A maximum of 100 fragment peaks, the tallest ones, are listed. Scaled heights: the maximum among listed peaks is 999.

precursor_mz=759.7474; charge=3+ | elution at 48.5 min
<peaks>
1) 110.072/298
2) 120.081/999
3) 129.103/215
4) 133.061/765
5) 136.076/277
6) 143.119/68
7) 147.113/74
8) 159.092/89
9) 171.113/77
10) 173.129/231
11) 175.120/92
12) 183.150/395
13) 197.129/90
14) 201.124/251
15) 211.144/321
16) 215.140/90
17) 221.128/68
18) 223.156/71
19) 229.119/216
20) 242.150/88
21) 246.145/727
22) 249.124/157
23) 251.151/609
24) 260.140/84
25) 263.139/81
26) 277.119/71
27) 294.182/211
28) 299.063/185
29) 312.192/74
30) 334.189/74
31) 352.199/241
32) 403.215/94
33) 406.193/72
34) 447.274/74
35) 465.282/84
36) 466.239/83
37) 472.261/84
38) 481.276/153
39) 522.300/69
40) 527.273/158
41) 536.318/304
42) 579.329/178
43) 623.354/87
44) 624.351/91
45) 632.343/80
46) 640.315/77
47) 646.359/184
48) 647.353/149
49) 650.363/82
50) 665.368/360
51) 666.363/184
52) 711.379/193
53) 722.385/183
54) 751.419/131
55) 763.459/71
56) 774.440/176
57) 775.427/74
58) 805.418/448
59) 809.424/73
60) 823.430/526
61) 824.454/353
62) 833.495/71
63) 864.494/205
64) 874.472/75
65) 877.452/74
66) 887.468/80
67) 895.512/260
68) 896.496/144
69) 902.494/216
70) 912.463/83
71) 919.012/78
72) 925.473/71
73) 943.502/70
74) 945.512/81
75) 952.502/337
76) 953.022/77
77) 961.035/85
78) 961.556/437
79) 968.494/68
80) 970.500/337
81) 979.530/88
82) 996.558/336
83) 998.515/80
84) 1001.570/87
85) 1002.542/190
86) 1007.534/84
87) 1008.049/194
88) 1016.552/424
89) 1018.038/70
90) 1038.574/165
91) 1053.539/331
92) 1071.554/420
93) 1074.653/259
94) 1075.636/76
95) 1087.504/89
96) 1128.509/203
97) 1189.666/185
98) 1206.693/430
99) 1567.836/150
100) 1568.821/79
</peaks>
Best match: LHTLAEGTFTPLTALSHLQIN
Est. probability: 0.99
Modifications: none
Calculated mass: 2276.2165 Da
Cleavages seen: 17 of 20
From protein: Immunoglobulin superfamily containing leucine-rich repeat protein (ISLR, O14498)
Position in protein: 158-178
Protein's organism: Homo sapiens
Order taken from the database: L1-H2, P11-L12, H17-L18
Interpreted peaks: 133.06 is y1; 246.15 is y2; 624.35 is y5; 711.38 is y6; 824.45 is y7; 895.51 is y8; 996.56 is y9; 1206.69 is y11; 251.15 is b2; 352.20 is b3; 465.28 is b4; 536.32 is b5; 665.37 is b6; 722.39 is b7; 823.43 is b8; 970.50 is b9; 1071.55 is b10; 952.50 is b18++; 1016.55 is b19++; 229.12 is y2-NH3; 979.53 is y9-NH3; 1189.67 is y11-NH3; 334.19 is b3-H2O; 447.27 is b4-H2O; 647.35 is b6-H2O; 805.42 is b8-H2O; 403.22 is b8-H2O++; 1053.54 is b10-H2O; 527.27 is b10-H2O++; 632.34 is b12-H2O++; 943.50 is b18-H2O++; 1007.53 is b19-H2O++; 1008.05 is b19-NH3++; 223.16 is a2; 173.13 is int. LS-CO; 183.15 is int. PL-CO; 197.13 is int. TL-H2O; 201.12 is int. LS; 211.14 is int. PL; 215.14 is int. TL; 221.13 is int. TF-CO; 242.15 is int. LQ; 249.12 is int. TF; 294.18 is int. TPL-H2O; 312.19 is int. TPL; 466.24 is int. SHLQ; 110.07 is imm H; 120.08 is imm F

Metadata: Biological source: Homo sapiens. Fragmentation = HCD.